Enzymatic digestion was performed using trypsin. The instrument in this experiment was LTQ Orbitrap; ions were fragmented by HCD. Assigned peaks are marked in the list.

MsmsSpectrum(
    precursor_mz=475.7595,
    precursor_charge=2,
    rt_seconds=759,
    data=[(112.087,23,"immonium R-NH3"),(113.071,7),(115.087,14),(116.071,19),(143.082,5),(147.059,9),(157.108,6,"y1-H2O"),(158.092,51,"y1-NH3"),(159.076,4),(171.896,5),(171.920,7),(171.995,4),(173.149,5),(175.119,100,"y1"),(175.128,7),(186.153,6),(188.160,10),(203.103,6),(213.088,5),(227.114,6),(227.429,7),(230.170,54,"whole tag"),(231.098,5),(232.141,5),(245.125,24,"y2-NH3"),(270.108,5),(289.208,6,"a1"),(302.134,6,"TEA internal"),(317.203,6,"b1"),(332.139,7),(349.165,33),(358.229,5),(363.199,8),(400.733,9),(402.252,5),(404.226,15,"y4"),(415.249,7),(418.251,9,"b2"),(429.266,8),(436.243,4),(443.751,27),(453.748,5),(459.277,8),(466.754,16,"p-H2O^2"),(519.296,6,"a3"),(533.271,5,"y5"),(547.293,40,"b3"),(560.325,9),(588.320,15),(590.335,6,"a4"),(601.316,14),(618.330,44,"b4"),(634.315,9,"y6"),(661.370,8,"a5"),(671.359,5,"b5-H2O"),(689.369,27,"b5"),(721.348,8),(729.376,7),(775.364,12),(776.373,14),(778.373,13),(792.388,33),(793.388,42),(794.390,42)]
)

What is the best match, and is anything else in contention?
[+229.1629]-STEAASR
Reliability: 98%

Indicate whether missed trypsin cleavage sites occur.
None.